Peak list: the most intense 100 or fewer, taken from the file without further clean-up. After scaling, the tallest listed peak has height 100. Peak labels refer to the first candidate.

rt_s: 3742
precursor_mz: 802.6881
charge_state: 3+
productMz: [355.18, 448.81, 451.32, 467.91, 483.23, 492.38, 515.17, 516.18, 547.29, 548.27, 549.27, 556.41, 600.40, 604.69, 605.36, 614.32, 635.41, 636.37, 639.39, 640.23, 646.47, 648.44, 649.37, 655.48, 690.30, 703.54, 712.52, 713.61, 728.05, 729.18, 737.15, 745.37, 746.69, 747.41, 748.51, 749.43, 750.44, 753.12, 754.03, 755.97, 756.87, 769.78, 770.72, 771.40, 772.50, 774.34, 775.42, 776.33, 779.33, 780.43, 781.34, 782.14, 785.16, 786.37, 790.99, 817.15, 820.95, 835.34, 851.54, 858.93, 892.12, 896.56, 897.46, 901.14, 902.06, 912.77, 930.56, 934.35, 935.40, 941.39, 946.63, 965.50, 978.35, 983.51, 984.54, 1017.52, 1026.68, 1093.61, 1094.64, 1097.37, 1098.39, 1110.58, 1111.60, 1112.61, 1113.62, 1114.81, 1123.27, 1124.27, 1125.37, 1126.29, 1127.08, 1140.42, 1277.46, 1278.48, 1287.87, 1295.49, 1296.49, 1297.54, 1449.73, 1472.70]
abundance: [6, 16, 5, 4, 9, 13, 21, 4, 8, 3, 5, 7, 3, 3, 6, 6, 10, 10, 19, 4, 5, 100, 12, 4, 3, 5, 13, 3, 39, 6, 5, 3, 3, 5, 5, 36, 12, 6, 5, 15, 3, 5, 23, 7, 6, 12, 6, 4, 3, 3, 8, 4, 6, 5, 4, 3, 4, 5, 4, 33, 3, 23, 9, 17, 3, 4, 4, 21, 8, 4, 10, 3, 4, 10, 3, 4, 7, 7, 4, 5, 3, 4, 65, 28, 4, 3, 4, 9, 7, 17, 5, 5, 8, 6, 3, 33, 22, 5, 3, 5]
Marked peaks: 355.18 = y3+ +AQH, 515.17 = y4+ +C[Carbamidomethyl], 614.32 = y5+ +V, 774.34 = y6+ +C[Carbamidomethyl], 934.35 = y7+ +C[Carbamidomethyl], 1097.37 = y8+ +Y, 549.27 = y8++, 1295.49 = y10+ +PT, 648.44 = y10++, 712.52 = y11++ +Q, 755.97 = y12++ +S, 749.43 = b4+, 896.56 = b5+ +F, 448.81 = b5++, 983.51 = b6+ +S, 492.38 = b6++, 1111.60 = b7+ +Q, 1472.70 = b10+ +PTY, 946.63 = b13++ +C[Carbamidomethyl]C[Carbamidomethyl]V, 1126.29 = b16++ +C[Carbamidomethyl]AQ, 639.39 = y10-H2O++, 965.50 = b6-H2O+, 1093.61 = b7-H2O+, 728.05 = b10-H2O++, 516.18 = y4+ M+1, 750.44 = b4+ M+1, 775.42 = y6+ M+1, 897.46 = b5+ M+1, 935.40 = y7+ M+1, 984.54 = b6+ M+1, 1098.39 = y8+ M+1, 1112.61 = b7+ M+1, 1296.49 = y10+ M+1
Proposed peptide: [TMTpro]-DTDLFSQPTYC[Carbamidomethyl]C[Carbamidomethyl]VC[Carbamidomethyl]AQH
Match confidence: 99%
Formula: C95[13C]7H153N25[15N]2O34S3; Theoretical neutral mass: 2405.0411 Da; Error: +0.6 ppm; Intensity explained: 60%; Organism: Homo sapiens; Neutral mass: 2405.042 Da; Termini: one end was not made by the enzyme

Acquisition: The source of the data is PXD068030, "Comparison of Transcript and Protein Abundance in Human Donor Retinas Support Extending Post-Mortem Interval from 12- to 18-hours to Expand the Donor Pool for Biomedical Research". The sample was sourced from Homo sapiens. Sample conditions: material: retina (macular punch inferior to fovea); mixed in multiplex: post-mortem interval 12 h and 18 h, 7 donors; fraction: high pH fraction 21% acetonitrile. Protein digestion was performed with trypsin. Instrument = Orbitrap Eclipse; fragmentation = CID. The fragment scans are low resolution (about ±0.5 m/z).